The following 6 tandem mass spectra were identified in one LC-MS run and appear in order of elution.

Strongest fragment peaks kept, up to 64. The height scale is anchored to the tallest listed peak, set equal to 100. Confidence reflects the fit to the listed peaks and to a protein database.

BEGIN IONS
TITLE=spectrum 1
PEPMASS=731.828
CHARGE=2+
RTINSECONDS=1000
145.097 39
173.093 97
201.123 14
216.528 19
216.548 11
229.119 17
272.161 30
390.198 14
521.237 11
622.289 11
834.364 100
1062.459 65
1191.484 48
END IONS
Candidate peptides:
1) TAVEGGNPDTMNEK (prob. 0.99)
Fragment matches:
mz,ion
834.364,y7
173.093,b2
1062.459,y10
1191.484,y11
145.097,a2
272.161,b3
229.119,internal-VE
201.123,internal-VE-CO
390.198,y3
521.237,y4
622.289,y5

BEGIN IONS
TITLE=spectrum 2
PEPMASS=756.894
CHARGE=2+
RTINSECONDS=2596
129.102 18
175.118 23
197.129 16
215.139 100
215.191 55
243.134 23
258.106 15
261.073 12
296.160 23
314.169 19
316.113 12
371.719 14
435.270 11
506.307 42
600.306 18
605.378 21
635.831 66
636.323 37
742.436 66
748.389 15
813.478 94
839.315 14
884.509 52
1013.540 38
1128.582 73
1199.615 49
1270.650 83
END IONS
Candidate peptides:
1) EIAADEAAHVAFLR (prob. 0.99)
Fragment matches:
mz,ion
215.139,a2
813.478,y7
1270.650,y12
1128.582,y10
635.831,y12^2+
742.436,y6
884.509,y8
1199.615,y11
506.307,y4
1013.540,y9
296.160,b3-H2O
175.118,y1
243.134,b2
605.378,y5
314.169,b3
600.306,y11^2+
748.389,precursor-NH3^2+
258.106,internal-AAD
316.113,internal-ADE
435.270,y3

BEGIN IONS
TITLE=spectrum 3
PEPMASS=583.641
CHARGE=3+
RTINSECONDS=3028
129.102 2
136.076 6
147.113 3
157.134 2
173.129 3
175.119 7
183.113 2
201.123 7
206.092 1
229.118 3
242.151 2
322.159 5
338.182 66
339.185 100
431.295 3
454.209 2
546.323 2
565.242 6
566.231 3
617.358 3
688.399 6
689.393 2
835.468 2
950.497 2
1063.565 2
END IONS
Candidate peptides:
1) LDLQESLDFAADGKVK (prob. 0.90)
Fragment matches:
mz,ion
201.123,a2
688.399,y7
431.295,y4
229.118,b2
617.358,y6
147.113,y1
835.468,y8
129.102,y1-H2O
950.497,y9
1063.565,y10
546.323,y5

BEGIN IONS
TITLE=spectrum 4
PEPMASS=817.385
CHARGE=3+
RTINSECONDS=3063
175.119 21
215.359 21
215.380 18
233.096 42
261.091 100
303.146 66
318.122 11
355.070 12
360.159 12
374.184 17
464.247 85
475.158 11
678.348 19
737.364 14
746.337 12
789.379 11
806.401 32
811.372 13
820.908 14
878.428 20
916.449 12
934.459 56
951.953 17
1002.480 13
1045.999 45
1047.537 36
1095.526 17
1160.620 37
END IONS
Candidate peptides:
1) MEVSTFDNAHSFRPMAGVVAHF (prob. 0.90)
Fragment matches:
mz,ion
261.091,b2
303.146,y2
1045.999,y19^2+
233.096,a2
878.428,y16^2+
374.184,y3
1095.526,y20^2+
951.953,y17^2+
820.908,y15^2+
811.372,precursor-H2O^3+
1002.480,y18^2+
360.159,b3

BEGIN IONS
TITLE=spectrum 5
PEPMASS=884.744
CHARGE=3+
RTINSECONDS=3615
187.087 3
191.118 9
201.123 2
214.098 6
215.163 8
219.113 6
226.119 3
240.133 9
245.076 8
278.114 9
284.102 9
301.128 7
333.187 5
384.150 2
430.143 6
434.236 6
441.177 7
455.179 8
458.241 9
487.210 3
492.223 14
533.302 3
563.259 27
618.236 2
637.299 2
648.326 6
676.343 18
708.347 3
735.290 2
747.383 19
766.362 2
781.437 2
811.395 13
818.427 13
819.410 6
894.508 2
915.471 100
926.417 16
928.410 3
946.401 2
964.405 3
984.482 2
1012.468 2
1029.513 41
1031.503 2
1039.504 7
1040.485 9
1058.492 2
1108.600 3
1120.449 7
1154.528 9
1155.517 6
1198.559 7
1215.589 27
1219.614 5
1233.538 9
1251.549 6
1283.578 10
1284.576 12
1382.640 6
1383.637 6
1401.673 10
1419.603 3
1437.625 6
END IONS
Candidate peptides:
1) AFSGEGADTGASSLWWNPAAIAGMER (prob. 0.90)
Fragment matches:
mz,ion
915.471,y9
1029.513,y10
563.259,y5
1215.589,y11
747.383,y7
676.343,y6
492.223,y4
818.427,y8
1401.673,y12
240.133,internal-PAA
191.118,a2
458.241,y9^2+
1233.538,b14-H2O
301.128,internal-WN
1120.449,b13-H2O
1198.559,y11-NH3
1251.549,b14
219.113,b2
1437.625,b15
487.210,internal-WWN
1419.603,b15-H2O
964.405,b11
946.401,b11-H2O
201.123,internal-SL
735.290,b8
Probable second peptide in the scan: SWYVGIEGGGM(+15.99)IVEDIDYDVTGTR, 3+, precursor 883.41. Ions: y3 333.187, y4 434.236, y5 533.302, y6 648.326, y7 811.395, y8 926.417, y9 1039.504, y10 1154.528, y11 1283.578, y12 1382.640

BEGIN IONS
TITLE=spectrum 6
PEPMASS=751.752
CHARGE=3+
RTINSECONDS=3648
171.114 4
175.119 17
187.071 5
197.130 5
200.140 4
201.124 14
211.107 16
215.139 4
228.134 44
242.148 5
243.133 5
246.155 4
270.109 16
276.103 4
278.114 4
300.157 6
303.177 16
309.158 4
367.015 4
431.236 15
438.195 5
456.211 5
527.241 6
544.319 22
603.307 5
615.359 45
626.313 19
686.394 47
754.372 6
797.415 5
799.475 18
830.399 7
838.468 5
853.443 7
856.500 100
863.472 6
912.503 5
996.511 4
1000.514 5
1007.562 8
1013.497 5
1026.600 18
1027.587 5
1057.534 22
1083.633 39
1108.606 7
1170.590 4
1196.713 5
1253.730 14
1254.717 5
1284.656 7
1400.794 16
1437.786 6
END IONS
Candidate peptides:
1) VQPGDSVAVFGLGGIGLAAIQGAR (prob. 0.99)
Fragment matches:
mz,ion
856.500,y9
686.394,y7
615.359,y6
228.134,b2
1083.633,y12
1057.534,b11
544.319,y5
1026.600,y11
799.475,y8
175.119,y1
1400.794,y15
211.107,b2-NH3
303.177,y3
270.109,internal-PGD
431.236,y4
1253.730,y14
853.443,b9
1284.656,b14
754.372,b8
1000.514,b10
456.211,internal-PGDSV
242.148,internal-IQ
1196.713,y13
200.140,a2
246.155,y2
171.114,internal-VA

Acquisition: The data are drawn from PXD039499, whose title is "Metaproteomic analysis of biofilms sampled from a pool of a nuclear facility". Biofilms were scraped from the walls of a nuclear facility storage pool at four locations. Each sample was analysed once by metaproteomics to identify taxa and compare the functions of the two main genera. Experimental condition: organism: biofilm bacterial community (Sphingomonas, Caulobacter, Acidovorax); material: biofilm scraped from pool wall; setting: storage pool for radioactive materials in a nuclear facility. The sample was digested using trypsin. The instrument used was Q Exactive HF.